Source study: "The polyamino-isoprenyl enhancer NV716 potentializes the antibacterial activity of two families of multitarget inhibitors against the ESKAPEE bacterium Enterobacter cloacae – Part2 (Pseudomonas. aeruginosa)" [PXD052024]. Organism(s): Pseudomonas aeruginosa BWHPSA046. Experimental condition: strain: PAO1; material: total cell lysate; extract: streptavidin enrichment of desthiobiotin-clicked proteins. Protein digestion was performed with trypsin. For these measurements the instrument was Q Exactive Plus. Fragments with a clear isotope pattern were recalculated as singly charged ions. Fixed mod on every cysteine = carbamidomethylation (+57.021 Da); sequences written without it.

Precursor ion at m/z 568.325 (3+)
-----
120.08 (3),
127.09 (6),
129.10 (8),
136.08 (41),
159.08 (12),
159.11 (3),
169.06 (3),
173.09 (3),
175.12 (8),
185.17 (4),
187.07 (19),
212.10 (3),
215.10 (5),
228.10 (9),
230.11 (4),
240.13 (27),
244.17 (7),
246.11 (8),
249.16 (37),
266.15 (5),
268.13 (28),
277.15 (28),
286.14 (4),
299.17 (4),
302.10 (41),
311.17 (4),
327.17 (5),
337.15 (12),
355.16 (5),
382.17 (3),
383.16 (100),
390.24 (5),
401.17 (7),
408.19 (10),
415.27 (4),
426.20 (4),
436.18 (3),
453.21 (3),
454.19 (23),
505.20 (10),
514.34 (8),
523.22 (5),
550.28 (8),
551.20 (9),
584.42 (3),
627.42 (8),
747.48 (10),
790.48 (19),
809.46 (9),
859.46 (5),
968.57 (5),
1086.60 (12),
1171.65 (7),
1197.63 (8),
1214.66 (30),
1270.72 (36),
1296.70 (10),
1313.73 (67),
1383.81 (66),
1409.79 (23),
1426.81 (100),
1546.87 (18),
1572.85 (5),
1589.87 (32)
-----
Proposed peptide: unknown